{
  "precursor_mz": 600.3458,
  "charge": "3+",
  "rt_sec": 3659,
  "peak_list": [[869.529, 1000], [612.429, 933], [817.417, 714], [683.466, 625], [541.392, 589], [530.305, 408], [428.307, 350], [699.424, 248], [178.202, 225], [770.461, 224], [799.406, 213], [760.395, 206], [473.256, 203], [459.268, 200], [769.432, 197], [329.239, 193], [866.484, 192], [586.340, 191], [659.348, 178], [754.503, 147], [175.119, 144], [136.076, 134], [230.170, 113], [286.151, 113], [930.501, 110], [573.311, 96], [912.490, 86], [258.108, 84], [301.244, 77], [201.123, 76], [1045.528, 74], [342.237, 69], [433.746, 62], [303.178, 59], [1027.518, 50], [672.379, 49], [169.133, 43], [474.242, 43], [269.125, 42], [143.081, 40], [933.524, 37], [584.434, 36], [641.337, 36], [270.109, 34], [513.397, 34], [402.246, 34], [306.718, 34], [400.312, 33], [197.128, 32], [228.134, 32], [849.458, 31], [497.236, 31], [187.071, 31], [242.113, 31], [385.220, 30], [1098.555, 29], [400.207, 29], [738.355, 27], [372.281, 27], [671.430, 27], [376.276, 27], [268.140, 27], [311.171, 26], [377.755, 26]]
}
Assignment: (+229.16)-VVLAAADLGTEAGVQR (secure)
PTMs: a TMT 6/10/11-plex tag on the N-terminus | Cleavages seen: 15 of 15 | Protein: Sepiapterin reductase (Spr, Q64105) | Position in protein: 64-79 | Species: Mus musculus
Fragment annotation: 869.53 is b7; 612.43 is b4; 817.42 is y8; 683.47 is b5; 541.39 is b3; 530.31 is y5; 428.31 is b2; 799.41 is y8-H2O; 760.40 is y7; 459.27 is y4; 329.24 is b1; 659.35 is y6; 754.50 is b6; 175.12 is y1; 230.17 is whole tag; 286.15 is y2-NH3; 930.50 is y9; 912.49 is y9-H2O; 258.11 is int(AAD); 301.24 is a1; 1045.53 is y10; 303.18 is y2; 1027.52 is y10-H2O; 143.08 is int(AA); 584.43 is a4; 641.34 is y6-H2O; 513.40 is a3; 402.25 is y3; 400.31 is a2; 228.13 is int(VQ); 187.07 is int(AD); 385.22 is y3-NH3; 1098.56 is y11-H2O; 400.21 is y8-H2O^2

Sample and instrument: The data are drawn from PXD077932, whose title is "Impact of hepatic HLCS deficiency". Material from Mus musculus was analysed. Sample conditions: run type: fraction series; material: liver; genotype: Hlcs floxed; time: 24 h fasted; tmt mix: eGFP-injected control and iCre-injected Hlcs liver knockout; fraction: 5. Peptides were generated by digestion with trypsin. Instrument: Orbitrap Fusion Lumos (fragmentation by HCD).